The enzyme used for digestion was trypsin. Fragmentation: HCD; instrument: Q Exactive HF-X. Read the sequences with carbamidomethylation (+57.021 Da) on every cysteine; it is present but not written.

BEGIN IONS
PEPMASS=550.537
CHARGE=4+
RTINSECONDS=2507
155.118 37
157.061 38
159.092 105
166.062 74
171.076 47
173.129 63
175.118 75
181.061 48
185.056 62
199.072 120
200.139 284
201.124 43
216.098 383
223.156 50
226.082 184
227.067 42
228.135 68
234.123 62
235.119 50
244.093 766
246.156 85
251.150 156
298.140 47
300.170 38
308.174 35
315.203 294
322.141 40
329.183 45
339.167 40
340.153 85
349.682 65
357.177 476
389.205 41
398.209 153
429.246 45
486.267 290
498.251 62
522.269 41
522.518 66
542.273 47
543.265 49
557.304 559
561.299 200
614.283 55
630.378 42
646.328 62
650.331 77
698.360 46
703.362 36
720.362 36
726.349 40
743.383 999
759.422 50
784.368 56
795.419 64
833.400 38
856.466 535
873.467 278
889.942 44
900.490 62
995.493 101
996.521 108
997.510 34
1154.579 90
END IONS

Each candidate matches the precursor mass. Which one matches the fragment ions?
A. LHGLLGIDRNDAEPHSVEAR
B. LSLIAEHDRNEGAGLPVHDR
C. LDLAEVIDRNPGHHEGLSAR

Candidate A, LHGLLGIDRNDAEPHSVEAR. Matched b and y ions: 14 for A, 2 for B and 3 for C.

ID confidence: very high
What each peak is: y5+ (561.299), b2+ (251.150), y7++ (398.209), y9+ (995.493), y2+ (246.156), y18+++ (650.331), y1+ (175.118), y19++++ isotope (522.518), y6++ (349.682), y7+ (795.419), y9++ (498.251), a2+ (223.156), y6+ (698.360), y16++ (889.942), y7-H2O++ (389.205), y19++++ (522.269), y15++ (833.400), b3+ (308.174)
Likely co-fragmented peptide: NELWAGNPAK (2+, m/z 550.28): b2+ (244.093), y3+ (315.203), b3+ (357.177), y4+ (429.246), y5+ (486.267), y6+ (557.304), y7+ (743.383), y8+ (856.466)